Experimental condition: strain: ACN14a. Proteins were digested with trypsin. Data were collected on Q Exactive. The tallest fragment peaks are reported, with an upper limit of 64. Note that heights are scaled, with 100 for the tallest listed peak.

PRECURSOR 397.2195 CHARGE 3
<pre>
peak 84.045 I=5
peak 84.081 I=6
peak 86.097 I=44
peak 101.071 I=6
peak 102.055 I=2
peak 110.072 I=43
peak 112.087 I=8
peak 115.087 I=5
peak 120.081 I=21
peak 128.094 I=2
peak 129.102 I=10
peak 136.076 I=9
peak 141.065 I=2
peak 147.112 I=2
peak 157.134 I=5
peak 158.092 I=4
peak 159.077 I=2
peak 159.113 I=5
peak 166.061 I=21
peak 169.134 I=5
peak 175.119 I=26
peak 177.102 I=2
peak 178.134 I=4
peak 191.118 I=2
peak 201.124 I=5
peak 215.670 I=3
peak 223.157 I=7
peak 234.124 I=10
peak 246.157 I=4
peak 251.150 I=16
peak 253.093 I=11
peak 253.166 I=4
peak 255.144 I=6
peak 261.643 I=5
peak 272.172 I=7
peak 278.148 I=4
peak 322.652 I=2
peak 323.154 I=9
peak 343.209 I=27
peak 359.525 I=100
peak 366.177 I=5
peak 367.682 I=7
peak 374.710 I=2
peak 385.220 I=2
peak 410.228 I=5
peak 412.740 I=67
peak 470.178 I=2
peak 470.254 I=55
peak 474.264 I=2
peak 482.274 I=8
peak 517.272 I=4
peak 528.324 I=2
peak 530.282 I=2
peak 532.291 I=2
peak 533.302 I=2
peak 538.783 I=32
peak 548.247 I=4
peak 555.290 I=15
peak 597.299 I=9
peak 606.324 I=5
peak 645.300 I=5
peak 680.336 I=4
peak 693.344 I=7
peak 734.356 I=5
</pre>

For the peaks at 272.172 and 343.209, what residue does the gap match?
Measured gap 71.037 versus residue mass 71.037: a match to alanine (A).

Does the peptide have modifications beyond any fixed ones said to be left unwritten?
No modification to report.

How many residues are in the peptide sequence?
10 residues.

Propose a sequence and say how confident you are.
IHDLRPDAPR [99%]

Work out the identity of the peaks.
86.097,Imm-L/I
110.072,Imm-H
112.087,Imm-R-NH3
158.092,y1-NH3
175.119,y1
223.157,a2
251.150,b2
253.093,int. HD
255.144,y2-NH3
272.172,y2
278.148,y5²⁺
343.209,y3
359.525,y9³⁺
366.177,b3
385.220,int. DLR
412.740,y7²⁺
470.254,y8²⁺
482.274,int. DLRP
538.783,y9²⁺
555.290,y5